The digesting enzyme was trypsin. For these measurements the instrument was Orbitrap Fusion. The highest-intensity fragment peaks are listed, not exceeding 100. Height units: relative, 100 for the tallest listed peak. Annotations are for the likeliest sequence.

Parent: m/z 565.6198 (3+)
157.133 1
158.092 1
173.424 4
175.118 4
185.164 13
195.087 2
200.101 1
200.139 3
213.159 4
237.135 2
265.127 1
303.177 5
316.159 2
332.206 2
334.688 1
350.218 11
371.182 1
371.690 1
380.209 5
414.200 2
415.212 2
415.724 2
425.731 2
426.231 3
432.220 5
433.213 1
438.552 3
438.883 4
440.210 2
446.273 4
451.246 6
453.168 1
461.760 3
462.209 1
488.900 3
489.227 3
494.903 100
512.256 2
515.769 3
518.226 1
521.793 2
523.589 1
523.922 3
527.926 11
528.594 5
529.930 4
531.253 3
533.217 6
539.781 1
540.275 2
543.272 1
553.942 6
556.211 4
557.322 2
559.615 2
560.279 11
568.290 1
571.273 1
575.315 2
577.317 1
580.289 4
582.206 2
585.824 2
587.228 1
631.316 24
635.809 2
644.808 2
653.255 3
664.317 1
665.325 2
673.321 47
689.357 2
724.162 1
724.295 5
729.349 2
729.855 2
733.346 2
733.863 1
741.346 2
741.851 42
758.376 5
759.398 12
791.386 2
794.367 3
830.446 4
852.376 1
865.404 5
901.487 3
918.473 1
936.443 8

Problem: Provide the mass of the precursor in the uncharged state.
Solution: That works out to 1693.838 Da: (m/z − 1.00728) × 3.

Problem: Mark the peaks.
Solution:
175.118,y1 +R
303.177,y3 +GA
432.220,y4 +E
560.279,y5 +Q
631.316,y6 +A
316.159,y6++
380.209,y7++ +K
830.446,y8 +A
415.724,y8++
901.487,y9 +A
451.246,y9++
515.769,y10++ +E
580.289,y11++ +E
644.808,y12++ +E
673.321,y13++ +G
741.851,y14++ +H
494.903,y14+++
791.386,y15++ +V
527.926,y15+++
213.159,b2 +LV
350.218,b3 +H
665.325,b6 +GEE
794.367,b7 +E
865.404,b8 +A
936.443,b9 +A
568.290,b11++ +KA
158.092,y1-NH3
635.809,y12-H2O++
664.317,y13-H2O++
332.206,b3-H2O
185.164,a2
559.615,precursor-H2O+++
195.087,int(HG)
200.101,int(AQ)
200.139,int(AK)
237.135,int(VH)

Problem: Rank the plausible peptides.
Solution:
1. LVHGEEEAAKAQEGAR, very high, 99%